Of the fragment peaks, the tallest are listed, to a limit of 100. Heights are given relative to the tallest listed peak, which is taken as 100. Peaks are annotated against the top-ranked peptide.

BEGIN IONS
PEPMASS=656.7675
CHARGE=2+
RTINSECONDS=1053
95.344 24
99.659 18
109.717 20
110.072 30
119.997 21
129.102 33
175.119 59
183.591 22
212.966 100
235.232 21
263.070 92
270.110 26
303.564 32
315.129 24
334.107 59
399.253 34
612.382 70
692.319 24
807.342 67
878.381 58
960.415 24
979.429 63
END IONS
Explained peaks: 175.12 = y1, 692.32 = y6, 807.34 = y7, 878.38 = y8, 979.43 = y9, 263.07 = b2, 334.11 = b3, 270.11 = b3-CH4SO
Putative peptide: M[Oxidation]DATAN[Deamidated]DVTSDR
Chance of being right: 0.98
Lower-ranked matches: n/a
Formula: C49H81N15O25S | Calculated mass: 1311.5249 Da | Error: -3.4 ppm | Share of listed intensity explained: 49% | Bonds covered: 6 of 11 | Taxon: Bos taurus

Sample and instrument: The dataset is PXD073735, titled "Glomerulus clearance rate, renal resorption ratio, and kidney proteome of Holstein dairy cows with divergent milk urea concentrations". The sample originates from Bos taurus. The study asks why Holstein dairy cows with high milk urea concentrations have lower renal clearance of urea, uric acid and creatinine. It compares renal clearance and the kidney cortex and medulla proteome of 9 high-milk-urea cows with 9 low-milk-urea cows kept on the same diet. Proteolysis: trypsin. The instrument used was Q Exactive HF.